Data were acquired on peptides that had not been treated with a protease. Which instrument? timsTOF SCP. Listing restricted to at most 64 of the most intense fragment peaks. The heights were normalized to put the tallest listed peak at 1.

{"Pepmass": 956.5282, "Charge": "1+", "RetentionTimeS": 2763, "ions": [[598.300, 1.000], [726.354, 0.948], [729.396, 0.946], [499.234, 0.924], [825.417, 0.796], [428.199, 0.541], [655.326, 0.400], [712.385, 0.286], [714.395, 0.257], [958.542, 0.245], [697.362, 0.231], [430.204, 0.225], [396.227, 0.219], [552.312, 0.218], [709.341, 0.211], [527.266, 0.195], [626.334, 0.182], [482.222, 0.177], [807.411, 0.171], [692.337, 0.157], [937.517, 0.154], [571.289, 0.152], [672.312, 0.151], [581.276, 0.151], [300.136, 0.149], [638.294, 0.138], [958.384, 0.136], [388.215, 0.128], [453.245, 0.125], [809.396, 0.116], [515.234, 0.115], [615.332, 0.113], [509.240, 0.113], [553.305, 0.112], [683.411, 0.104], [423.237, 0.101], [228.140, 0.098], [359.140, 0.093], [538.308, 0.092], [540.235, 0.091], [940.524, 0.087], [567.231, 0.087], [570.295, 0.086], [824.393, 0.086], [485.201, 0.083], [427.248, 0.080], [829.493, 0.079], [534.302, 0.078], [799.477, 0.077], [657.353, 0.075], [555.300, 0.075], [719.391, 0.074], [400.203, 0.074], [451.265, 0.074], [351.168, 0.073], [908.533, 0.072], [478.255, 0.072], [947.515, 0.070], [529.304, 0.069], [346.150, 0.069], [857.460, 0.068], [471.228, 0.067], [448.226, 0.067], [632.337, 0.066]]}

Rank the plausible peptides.
VQPAMQAVI
ID confidence: 99%

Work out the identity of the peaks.
b(2) 228.14, internal-PAM 300.14, b(4) 396.23, internal-QPAM 428.20, internal-PAMQA 499.23, b(5)-H2O 509.24, b(5) 527.27, internal-PAMQAV 598.30, y(6)-NH3 615.33, y(6) 632.34, b(6)-NH3 638.29, b(6) 655.33, b(7)-NH3 709.34, y(7)-NH3 712.39, b(7) 726.35, y(7) 729.40, b(8)-H2O 807.41, b(8) 825.42, y(8) 857.46

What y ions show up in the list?
y6, y7 and y8.